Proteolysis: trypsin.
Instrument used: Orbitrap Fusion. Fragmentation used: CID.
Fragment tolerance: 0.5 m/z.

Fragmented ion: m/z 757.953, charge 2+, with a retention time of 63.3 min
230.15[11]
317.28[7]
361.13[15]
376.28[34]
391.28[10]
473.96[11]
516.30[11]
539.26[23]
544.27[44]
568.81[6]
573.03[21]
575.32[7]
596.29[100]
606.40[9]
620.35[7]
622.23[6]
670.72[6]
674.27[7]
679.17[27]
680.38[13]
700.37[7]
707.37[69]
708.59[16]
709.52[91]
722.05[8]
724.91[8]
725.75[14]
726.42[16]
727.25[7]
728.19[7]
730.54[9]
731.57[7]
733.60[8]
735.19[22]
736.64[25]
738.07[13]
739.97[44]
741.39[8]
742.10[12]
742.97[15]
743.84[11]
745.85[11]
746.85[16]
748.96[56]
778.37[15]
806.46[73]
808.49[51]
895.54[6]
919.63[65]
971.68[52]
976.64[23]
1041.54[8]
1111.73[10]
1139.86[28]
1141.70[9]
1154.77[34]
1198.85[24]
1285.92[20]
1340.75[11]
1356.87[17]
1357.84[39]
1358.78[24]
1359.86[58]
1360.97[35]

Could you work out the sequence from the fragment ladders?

From precursor m/z 757.953 and charge 2+, the neutral mass comes to 1513.891 Da.

y-ion series, C-terminus onward, starting at 19.018 (water plus a proton):
y1 376.28: +357.26 = K(+229.16)
y2 539.26: +162.98 = Y
y3 596.29: +57.03 = G
y4 709.52: +113.23 = L/I
y5 808.49: +98.97 = V
y6 971.68: +163.19 = Y
y 1141.70: +170.02 = a gap, perhaps A + V, or G + L/I
y 1198.85: +57.15 = G
How far from the last y ion to MH+? 316.05 = S with the terminal +229.16

b series, read from the N-terminus, starting from a proton (1.007):
b1 317.28: +316.27 = S with the terminal +229.16
b3 544.27: +226.99 = a gap, perhaps A + R, or L/I + N, or Q + V
b4 707.37: +163.10 = Y
b5 806.46: +99.09 = V
b6 919.63: +113.17 = L/I
b7 976.64: +57.01 = G
b8 1139.86: +163.22 = Y
MH+ less water exceeds the last b ion by 357.03, corresponding to K(+229.16)

Putting the steps together: [TMT6plex]-SG{170.02}YVLGYK[TMT6plex]. This is not a full sequence. L = Leu or Ile.

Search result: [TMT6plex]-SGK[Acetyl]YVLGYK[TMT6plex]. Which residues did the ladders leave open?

K[Acetyl] weighs 170.106, for the gap of 170.02.
The whole peptide comes to 1513.891 Da, against 1513.891 measured.

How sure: 0.99
Peak assignments: 376.28 -> y1; 539.26 -> y2; 596.29 -> y3; 709.52 -> y4; 808.49 -> y5; 971.68 -> y6; 1141.70 -> y7; 1198.85 -> y8; 317.28 -> b1; 544.27 -> b3; 707.37 -> b4; 806.46 -> b5; 919.63 -> b6; 976.64 -> b7; 1139.86 -> b8; 516.30 -> a3; 748.96 -> precursor-H2O 2+